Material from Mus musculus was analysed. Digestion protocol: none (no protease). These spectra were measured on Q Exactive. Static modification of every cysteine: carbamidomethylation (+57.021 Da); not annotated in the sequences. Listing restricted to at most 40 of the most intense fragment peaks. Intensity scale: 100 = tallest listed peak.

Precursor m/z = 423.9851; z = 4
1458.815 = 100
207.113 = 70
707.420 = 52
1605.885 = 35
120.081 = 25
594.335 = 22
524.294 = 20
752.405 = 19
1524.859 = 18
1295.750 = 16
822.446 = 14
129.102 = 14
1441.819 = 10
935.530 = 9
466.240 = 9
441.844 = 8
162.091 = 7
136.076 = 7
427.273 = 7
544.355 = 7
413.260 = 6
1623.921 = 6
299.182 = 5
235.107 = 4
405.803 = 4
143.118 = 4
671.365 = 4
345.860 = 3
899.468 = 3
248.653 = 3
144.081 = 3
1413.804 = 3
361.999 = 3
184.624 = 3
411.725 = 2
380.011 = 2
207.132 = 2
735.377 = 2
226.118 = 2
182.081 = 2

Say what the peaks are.
y12 = 1458.815 | a2 = 207.113 | y5 = 707.420 | y13 = 1605.885 | imm(F) = 120.081 | y4 = 594.335 | y6 = 822.446 | y7 = 935.530 | y3 = 466.240 | imm(Y) = 136.076 | int(KRQ) = 413.260 | int(ARA) = 299.182 | b2 = 235.107 | y6^2+ = 411.725 | int(PQ) = 226.118 | y1 = 182.081

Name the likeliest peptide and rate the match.
SFARAPQLDLKRQY (very strong, 99%)

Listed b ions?
b2.

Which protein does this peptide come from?
Secretogranin-1 (Chgb, P16014), residues 588 to 601.

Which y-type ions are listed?
y1, y3, y4, y5, y6, y7, y12 and y13.